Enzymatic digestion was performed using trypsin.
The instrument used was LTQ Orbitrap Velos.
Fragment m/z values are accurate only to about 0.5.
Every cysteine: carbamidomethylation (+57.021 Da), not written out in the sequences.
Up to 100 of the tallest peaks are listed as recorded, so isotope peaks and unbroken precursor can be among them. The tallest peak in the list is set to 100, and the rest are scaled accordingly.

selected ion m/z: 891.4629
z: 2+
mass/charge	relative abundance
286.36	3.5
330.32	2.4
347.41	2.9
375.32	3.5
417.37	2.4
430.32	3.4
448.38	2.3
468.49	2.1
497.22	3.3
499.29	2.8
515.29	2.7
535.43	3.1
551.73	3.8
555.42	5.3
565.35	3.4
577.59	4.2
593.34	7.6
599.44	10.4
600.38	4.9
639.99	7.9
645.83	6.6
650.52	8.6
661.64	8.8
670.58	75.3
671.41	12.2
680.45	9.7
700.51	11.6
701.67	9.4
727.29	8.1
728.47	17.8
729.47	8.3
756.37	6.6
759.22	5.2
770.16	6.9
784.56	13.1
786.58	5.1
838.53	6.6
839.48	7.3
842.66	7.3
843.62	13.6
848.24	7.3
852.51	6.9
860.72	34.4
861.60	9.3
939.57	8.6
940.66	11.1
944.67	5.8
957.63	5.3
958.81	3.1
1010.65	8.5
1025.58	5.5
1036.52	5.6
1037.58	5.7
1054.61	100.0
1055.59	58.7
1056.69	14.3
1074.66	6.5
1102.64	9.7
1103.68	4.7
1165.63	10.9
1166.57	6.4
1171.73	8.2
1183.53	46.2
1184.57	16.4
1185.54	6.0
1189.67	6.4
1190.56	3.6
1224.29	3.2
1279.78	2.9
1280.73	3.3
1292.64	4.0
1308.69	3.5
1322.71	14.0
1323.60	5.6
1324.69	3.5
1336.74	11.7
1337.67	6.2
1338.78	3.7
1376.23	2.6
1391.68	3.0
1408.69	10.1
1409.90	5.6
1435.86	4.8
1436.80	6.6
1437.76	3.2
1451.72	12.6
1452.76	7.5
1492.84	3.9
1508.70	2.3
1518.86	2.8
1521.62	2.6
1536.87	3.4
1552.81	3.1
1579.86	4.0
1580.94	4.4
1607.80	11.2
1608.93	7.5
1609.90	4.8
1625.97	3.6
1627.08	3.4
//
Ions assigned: y3 +TAR at 347.41, y5 +FV at 593.34, y6 +S at 680.45, y7 +Y at 843.62, y8 +N at 957.63, y9 +P at 1054.61, y10 +E at 1183.53, y11++ +R at 670.58, y13++ +VE at 784.56, b5 at 599.44, b6 +E at 728.47, b8 +PN at 939.57, b9 +Y at 1102.64, b10 +S at 1189.67, b11 +F at 1336.74, b12 +V at 1435.86, b13 +T at 1536.87, b14 +A at 1607.80, y3-NH3 at 330.32, y9-H2O at 1036.52, y9-NH3 at 1037.58, y10-H2O at 1165.63, y11-NH3 at 1322.71, y11-H2O++ at 661.64, y12-NH3 at 1451.72, b10-H2O at 1171.73, b13-H2O at 1518.86, a3 at 286.36, a6 at 700.51, a9 at 1074.66, a11 at 1308.69, a14 at 1579.86, b5 iso1 at 600.38, b6 iso1 at 729.47, y8 iso1 at 958.81, y9 iso1 at 1055.59, b9 iso1 at 1103.68, y10 iso1 at 1184.57, b10 iso1 at 1190.56, y11-NH3 iso1 at 1323.60, b11 iso1 at 1337.67, y12-NH3 iso1 at 1452.76, b14 iso1 at 1608.93
Peptide matches: {"TLVEREPNYSFVTAR": "very strong, 99%"}
Matched intensity: 64%
Bond coverage: 12 of 14
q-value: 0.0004